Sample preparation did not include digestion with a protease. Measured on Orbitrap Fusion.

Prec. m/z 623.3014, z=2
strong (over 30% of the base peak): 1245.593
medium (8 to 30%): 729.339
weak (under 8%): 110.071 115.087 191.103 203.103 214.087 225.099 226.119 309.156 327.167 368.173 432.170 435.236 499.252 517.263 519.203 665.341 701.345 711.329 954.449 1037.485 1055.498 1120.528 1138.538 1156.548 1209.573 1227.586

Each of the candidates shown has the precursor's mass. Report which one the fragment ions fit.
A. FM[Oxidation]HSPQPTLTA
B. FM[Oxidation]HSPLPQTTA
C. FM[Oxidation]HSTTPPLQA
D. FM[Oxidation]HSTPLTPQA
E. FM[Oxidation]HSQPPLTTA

Which one? B, FM[Oxidation]HSPLPQTTA.

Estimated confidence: confident
Interpreted peaks: 191.103: y2 | 517.263: y5 | 432.170: b3 | 519.203: b4 | 729.339: b6 | 954.449: b8 | 1055.498: b9 | 1156.548: b10 | 499.252: y5-H2O | 368.173: b3-CH4SO | 665.341: b6-CH4SO | 711.329: b6-H2O | 1037.485: b9-H2O | 1138.538: b10-H2O | 701.345: a6 | 1245.593: parent | 309.156: internal-PQT-H2O | 327.167: internal-PQT | 435.236: internal-HSPL | 110.071: imm H